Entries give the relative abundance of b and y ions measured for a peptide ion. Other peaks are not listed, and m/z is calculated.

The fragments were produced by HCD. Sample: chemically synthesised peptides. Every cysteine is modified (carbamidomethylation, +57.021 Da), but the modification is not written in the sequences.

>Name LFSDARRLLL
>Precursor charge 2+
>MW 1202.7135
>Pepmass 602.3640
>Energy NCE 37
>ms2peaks
| 132.102 | 7 | <y1>
| 245.186 | 10 | <y2>
| 423.733 | 30 | <b7^2>
| 480.275 | 8 | <b8^2>
| 514.371 | 2 | <y4>
| 536.817 | 14 | <b9^2>
| 545.822 | 100 | <y9^2>
| 690.357 | 10 | <b6>
| 846.458 | 2 | <b7>

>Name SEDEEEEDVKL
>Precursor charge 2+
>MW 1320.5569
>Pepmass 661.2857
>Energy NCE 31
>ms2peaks
| 132.102 | 12 | <y1>
| 217.082 | 100 | <b2>
| 260.197 | 84 | <y2>
| 332.109 | 43 | <b3>
| 359.265 | 31 | <y3>
| 461.151 | 11 | <b4>
| 474.292 | 20 | <y4>
| 590.194 | 7 | <b5>
| 603.335 | 18 | <y5>
| 732.377 | 33 | <y6>
| 861.420 | 31 | <y7>
| 963.306 | 11 | <b8>
| 990.463 | 26 | <y8>
| 1105.490 | 84 | <y9>

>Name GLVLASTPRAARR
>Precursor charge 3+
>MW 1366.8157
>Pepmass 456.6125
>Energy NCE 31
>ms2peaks
| 171.113 | 20 | <b2>
| 175.119 | 19 | <y1>
| 270.181 | 18 | <b3>
| 363.728 | 2 | <y6^2>
| 383.265 | 1 | <b4>
| 414.252 | 3 | <y7^2>
| 457.768 | 19 | <y8^2>
| 493.286 | 78 | <y9^2>
| 549.828 | 100 | <y10^2>
| 599.362 | 44 | <y11^2>

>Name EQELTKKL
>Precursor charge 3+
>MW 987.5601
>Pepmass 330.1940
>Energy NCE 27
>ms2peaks
| 132.102 | 26 | <y1>
| 194.650 | 5 | <y3^2>
| 245.173 | 70 | <y4^2>
| 258.108 | 5 | <b2>
| 260.197 | 58 | <y2>
| 301.715 | 100 | <y5^2>
| 366.237 | 30 | <y6^2>
| 387.151 | 2 | <b3>
| 388.292 | 44 | <y3>
| 429.240 | 16 | <b7^2>
| 430.266 | 7 | <y7^2>
| 489.340 | 86 | <y4>
| 602.424 | 12 | <y5>